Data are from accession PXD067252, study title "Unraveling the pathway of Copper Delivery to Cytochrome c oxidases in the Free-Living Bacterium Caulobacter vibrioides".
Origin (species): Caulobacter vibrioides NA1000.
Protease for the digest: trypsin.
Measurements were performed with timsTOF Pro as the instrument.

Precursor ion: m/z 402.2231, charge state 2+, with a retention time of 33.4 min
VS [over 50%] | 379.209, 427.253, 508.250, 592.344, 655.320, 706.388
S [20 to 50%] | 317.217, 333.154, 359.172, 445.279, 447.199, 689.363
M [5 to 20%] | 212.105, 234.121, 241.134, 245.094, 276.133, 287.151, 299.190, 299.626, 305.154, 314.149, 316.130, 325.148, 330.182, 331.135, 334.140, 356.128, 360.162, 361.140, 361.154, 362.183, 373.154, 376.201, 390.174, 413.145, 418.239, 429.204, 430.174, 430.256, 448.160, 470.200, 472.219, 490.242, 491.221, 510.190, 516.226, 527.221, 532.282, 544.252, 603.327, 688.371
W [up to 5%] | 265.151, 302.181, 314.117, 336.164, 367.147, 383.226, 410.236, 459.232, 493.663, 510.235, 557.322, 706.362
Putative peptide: PNFQGLK 0.98
Theoretical neutral mass: 802.4337 Da
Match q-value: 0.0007
Measured neutral mass: 802.432 Da
Order taken from the database: L6-K7
Fragment annotation: 212.105: b2, 317.217: y3, 333.154: FQG internal, 359.172: b3, 445.279: y4, 447.199: NFQG internal, 470.200: b4-NH3, 527.221: b5-NH3, 544.252: b5, 592.344: y5, 689.363: y6-NH3, 706.388: y6